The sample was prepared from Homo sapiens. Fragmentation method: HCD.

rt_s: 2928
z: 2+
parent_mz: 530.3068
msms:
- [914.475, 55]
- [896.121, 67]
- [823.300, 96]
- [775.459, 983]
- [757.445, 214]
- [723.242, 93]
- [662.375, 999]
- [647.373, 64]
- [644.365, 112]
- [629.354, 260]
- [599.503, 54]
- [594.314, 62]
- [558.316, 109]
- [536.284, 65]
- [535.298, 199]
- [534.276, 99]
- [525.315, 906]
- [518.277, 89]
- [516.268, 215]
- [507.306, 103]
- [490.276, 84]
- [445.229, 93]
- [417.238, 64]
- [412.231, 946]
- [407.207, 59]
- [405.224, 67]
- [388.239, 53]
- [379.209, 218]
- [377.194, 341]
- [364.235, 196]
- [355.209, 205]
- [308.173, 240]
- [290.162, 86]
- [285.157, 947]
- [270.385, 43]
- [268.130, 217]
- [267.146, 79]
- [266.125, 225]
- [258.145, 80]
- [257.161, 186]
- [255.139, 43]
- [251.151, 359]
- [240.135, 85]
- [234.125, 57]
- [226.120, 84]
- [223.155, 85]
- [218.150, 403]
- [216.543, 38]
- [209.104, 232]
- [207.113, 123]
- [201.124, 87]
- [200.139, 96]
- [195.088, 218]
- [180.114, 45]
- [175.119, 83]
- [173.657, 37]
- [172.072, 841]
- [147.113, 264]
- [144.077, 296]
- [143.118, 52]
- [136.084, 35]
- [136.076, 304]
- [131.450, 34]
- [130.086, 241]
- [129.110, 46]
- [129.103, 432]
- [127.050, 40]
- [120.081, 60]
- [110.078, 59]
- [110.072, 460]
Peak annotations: {"147.113": "y1", "218.150": "y2", "355.209": "y3", "412.231": "y4", "525.315": "y5", "662.375": "y6", "775.459": "y7", "172.072": "b2", "285.157": "b3", "535.298": "b5", "129.103": "y1-H2O", "130.086": "y1-NH3", "200.139": "y2-H2O", "201.124": "y2-NH3", "267.146": "b3-H2O", "268.130": "b3-NH3", "518.277": "b5-NH3", "144.077": "a2", "257.161": "a3", "507.306": "a5", "195.088": "internal GH", "209.104": "internal HA", "223.155": "internal LH-CO", "251.151": "internal LH", "266.125": "internal GHA", "308.173": "internal HIG", "364.235": "internal ILH", "379.209": "internal IGHA", "445.229": "internal HIGH", "110.072": "Imm-H"}
Likeliest peptide: NGILHIGHAK [0.99]
PTMs: none
Formula: C47H78N16O12
Explained intensity: 75%
Protein: Glutamine--tRNA ligase (QARS1, P47897)
Residues: 273-282
Species: Homo sapiens
Neutral mass: 1058.599 Da